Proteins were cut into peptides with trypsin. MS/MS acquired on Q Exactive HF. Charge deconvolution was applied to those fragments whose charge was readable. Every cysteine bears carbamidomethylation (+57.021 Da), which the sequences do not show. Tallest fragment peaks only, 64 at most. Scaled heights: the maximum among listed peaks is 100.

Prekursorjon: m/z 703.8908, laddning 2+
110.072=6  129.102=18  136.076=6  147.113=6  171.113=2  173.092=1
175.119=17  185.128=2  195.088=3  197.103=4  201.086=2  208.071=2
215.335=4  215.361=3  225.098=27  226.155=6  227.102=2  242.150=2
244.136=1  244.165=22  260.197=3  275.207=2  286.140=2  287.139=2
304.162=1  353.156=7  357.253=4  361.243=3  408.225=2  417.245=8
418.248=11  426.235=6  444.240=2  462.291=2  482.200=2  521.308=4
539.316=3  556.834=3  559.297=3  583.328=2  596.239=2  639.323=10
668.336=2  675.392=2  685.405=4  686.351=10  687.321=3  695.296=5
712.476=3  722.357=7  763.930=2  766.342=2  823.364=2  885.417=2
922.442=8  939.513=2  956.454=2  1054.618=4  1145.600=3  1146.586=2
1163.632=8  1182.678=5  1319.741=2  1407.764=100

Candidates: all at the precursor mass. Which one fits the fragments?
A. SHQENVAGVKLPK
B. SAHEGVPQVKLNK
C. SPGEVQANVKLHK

Choice A, SHQENVAGVKLPK.

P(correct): 0.99
Fragment matches: y1 = 147.113, y2 = 244.165, y3 = 357.253, y7 = 712.476, y10 = 1054.618, y11 = 1182.678, y12 = 1319.741, b2 = 225.098, b3 = 353.156, b4 = 482.200, b5 = 596.239, b7 = 766.342, b8 = 823.364, b9 = 922.442, b11 = 1163.632, y1-H2O = 129.102, y2-H2O = 226.155, y11-NH3++ = 583.328, b11-H2O = 1145.600, b11-NH3 = 1146.586, a2 = 197.103, H immonium = 110.072